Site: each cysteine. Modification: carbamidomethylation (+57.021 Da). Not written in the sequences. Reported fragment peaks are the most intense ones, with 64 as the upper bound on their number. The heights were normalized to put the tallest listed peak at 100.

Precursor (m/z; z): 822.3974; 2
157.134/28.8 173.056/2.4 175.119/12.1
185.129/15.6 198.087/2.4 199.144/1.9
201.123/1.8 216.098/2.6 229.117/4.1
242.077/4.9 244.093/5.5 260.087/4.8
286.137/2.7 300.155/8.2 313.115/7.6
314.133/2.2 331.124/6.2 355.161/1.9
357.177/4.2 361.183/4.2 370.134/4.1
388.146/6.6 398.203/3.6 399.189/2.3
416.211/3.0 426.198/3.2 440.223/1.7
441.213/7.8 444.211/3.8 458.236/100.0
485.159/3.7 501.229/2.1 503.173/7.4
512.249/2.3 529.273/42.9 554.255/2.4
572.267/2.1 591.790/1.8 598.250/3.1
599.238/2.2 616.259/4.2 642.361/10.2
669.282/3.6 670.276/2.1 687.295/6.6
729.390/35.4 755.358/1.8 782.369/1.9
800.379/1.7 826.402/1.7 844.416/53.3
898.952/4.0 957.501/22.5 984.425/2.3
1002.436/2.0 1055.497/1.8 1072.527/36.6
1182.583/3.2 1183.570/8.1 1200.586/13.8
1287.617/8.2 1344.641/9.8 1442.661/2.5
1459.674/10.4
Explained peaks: y1 at 175.12; y3 at 361.18; y4 at 458.24; y5 at 529.27; y6 at 642.36; y7 at 729.39; y8 at 844.42; y9 at 957.50; y10 at 1072.53; y11 at 1200.59; y12 at 1287.62; y13 at 1344.64; y14 at 1459.67; b2 at 185.13; b3 at 300.16; b4 at 357.18; b5 at 444.21; b6 at 572.27; b7 at 687.30; b8 at 800.38; b10 at 1002.44; y4-H2O at 440.22; y4-NH3 at 441.21; y5-NH3 at 512.25; y8-H2O at 826.40; y10-NH3 at 1055.50; y11-H2O at 1182.58; y11-NH3 at 1183.57; y11-H2O++ at 591.79; b5-H2O at 426.20; b6-H2O at 554.26; b7-H2O at 669.28; b8-H2O at 782.37; b10-H2O at 984.43; a2 at 157.13; a5 at 416.21; internal-DG at 173.06; internal-SQ-H2O at 198.09; internal-SL at 201.12; internal-SQ at 216.10; internal-LD at 229.12; internal-DGS-H2O at 242.08; internal-QD at 244.09; internal-DGS at 260.09; internal-LDG at 286.14; internal-SQD-H2O at 313.12; internal-SQD at 331.12; internal-APGE at 355.16; internal-DGSQ at 388.15
Suggested sequence: ALDGSQDIDSLAPGER
Confidence: 99%
Modified residues: none; Formula: C67H110N20O28; Bonds covered: 13 of 15; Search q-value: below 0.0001; Taxon: Frankia alni; Observed mass: 1642.780 Da

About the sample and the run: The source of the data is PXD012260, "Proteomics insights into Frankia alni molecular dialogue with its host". Sample species: Frankia alni ACN14a. Protein cleavage by trypsin. Measured on Q Exactive.